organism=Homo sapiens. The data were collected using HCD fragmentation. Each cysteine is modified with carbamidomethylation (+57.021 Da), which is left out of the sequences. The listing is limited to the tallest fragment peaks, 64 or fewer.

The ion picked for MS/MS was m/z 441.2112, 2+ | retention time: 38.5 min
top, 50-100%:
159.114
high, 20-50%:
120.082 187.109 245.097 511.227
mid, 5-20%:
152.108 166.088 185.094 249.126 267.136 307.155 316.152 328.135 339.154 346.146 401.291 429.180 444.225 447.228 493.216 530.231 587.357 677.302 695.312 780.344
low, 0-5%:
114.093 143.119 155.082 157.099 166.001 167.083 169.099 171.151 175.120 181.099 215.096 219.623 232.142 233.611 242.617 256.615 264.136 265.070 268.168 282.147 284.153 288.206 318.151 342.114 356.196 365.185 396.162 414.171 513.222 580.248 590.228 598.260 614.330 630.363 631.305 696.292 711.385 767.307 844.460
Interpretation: SVPSPM(ox)TF
Match probability: 0.99
Molecular formula: C39H60N8O13S; Intensity explained: 69%; Bonds covered: 6 of 7; Protein match: Cadherin-related family member 5 (CDHR5, Q9HBB8); Organism: Homo sapiens; Stretches of unproven order: S1-V2
Peaks accounted for: y1 = 166.088; y2 = 267.136; y3 = 414.171; y4 = 511.227; y5 = 598.260; y6 = 695.312; b2 = 187.109; y2-H2O = 249.126; y3-H2O = 396.162; y4-CH4SO = 447.228; y4-H2O = 493.216; y5-H2O = 580.248; y6-H2O = 677.302; b2-H2O = 169.099; a2 = 159.114; internal-PS-CO = 157.099; internal-PS-H2O = 167.083; internal-PS = 185.094; internal-PM(ox) = 245.097; internal-PSP-H2O = 264.136; internal-PSP = 282.147; internal-PM(ox)T-H2O = 328.135; internal-PM(ox)T = 346.146; internal-PSPM(ox) = 429.180; internal-PSPM(ox)T = 530.231; Imm-F = 120.082